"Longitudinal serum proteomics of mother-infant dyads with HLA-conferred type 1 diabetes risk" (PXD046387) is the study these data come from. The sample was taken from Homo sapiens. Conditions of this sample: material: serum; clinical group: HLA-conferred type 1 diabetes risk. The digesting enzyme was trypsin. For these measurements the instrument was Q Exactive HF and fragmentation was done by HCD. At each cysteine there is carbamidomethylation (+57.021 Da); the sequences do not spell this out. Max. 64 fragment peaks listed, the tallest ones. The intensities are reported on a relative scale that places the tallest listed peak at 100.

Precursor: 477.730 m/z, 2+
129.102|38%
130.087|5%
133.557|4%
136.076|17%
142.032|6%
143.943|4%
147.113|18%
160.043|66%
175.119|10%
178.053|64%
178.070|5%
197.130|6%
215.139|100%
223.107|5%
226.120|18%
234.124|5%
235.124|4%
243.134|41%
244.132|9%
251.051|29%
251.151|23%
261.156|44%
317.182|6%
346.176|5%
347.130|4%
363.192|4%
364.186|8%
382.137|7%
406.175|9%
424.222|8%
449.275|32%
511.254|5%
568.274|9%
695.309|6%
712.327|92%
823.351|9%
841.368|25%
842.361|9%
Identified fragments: 147.11 (y1) | 261.16 (y2) | 424.22 (y3) | 511.25 (y4) | 568.27 (y5) | 712.33 (y7) | 841.37 (y8) | 243.13 (b2) | 129.10 (y1-18) | 130.09 (y1-17) | 244.13 (y2-17) | 695.31 (y7-17) | 823.35 (y8-18) | 215.14 (a2) | 136.08 (immonium Y)
Best hit: LEGSGSYNK
P(correct): 99%
Not ruled out: n/a
PTMs: none
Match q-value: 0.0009
Source protein: Immunoglobulin lambda variable 4-60 (IGLV4-60, A0A075B6I1)
Precursor neutral mass: 953.445 Da
Stretches of unproven order: G3-S4